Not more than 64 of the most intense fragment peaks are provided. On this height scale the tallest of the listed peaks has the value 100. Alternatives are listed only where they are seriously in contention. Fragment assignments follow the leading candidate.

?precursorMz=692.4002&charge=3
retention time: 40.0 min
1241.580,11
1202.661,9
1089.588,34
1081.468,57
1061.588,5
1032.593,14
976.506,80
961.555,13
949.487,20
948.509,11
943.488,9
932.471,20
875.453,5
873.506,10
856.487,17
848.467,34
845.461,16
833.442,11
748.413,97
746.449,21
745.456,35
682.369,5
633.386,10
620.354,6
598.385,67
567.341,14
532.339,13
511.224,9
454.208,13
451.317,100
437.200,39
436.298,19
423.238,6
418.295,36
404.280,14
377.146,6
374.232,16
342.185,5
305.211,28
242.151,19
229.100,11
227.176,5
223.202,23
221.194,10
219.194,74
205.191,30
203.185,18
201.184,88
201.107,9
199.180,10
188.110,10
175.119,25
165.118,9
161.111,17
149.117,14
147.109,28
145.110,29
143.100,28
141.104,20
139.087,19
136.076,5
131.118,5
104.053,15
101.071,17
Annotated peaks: 451.317: y1, 598.385: y2, 745.456: y3, 873.506: y4, 418.295: b1, 532.339: b2, 633.386: b3, 748.413: b4, 845.461: b5, 976.506: b6, 1089.588: b7, 856.487: y4-NH3, 948.509: a6, 1061.588: a7, 342.185: int PML, 101.071: Imm-Q, 104.053: Imm-M, 305.211: cleaved tag
Leading candidate: (+304.21)-LNTDPMLLQFFK(+304.21)
Estimated probability: 0.99
Not ruled out: none in contention
Mods: an iTRAQ 8-plex tag on the N-terminus and an iTRAQ 8-plex tag on K12
Elemental formula: C83[13C]14H155N21[15N]2O24S
Calculated mass: 2074.1746 Da
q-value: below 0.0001
Order not shown by the fragments: none

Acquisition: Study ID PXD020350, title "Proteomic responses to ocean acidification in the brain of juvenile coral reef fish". Taxonomy: Acanthochromis polyacanthus. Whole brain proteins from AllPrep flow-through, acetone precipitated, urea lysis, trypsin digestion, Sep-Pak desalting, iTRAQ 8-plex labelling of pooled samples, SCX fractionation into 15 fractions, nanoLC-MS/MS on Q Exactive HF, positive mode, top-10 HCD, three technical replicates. The enzyme used for digestion was trypsin. The data come from Q Exactive HF.